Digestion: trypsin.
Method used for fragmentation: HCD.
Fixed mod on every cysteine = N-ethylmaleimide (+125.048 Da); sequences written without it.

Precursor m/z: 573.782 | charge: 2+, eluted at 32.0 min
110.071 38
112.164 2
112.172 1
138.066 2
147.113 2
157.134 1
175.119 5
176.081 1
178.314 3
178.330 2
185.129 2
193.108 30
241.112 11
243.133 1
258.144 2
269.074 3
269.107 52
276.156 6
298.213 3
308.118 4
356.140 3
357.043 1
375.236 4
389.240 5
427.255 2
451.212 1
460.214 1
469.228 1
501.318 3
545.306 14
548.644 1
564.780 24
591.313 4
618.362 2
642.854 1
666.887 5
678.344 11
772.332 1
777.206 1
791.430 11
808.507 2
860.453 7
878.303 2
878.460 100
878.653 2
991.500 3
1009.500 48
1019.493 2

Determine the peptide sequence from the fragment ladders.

Taking the precursor at m/z 573.782 with its charge of 2+, we get a neutral mass of 1145.549 Da.

The y ions, taken from the C-terminus, build up from water plus a proton (19.018):
y1 175.119: +156.101 = R
y3 375.236: +200.117 = possibly L/I + S, or T + V
y5 591.313: +216.077 = possibly D + T, or E + S
y6 678.344: +87.031 = S
y7 791.430: +113.086 = L/I
y8 878.460: +87.030 = S
y9 1009.500: +131.040 = M
Subtracting the last y ion from MH+: 137.06 = H

b series read N-terminus first; origin at a proton (1.007):
b2 269.107: +268.100 = possibly H + M
b3 356.140: +87.033 = S
b4 469.228: +113.088 = L/I
b? 772.332: +303.104 = an open gap
Mass difference, last b ion to MH+ minus H2O: 356.21 = an open gap

What the steps support is HMSLS(216.077 Da)(200.117 Da)R; they leave the rest open. L = Leu or Ile.

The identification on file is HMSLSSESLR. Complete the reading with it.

SE weighs 216.075, for the gap of 216.077.
SL weighs 200.116, for the gap of 200.117.
The peptide's calculated mass is 1145.550 Da.

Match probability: 99%
Fragment annotation: imm(H) at 110.071; y1 at 175.119; a2 at 241.112; b2 at 269.107; b3 at 356.140; y3 at 375.236; b4-H2O at 451.212; b4 at 469.228; precursor-H2O^2 at 564.780; y5 at 591.313; y6 at 678.344; b7 at 772.332; y7 at 791.430; y8-H2O at 860.453; y8 at 878.460; y9 at 1009.500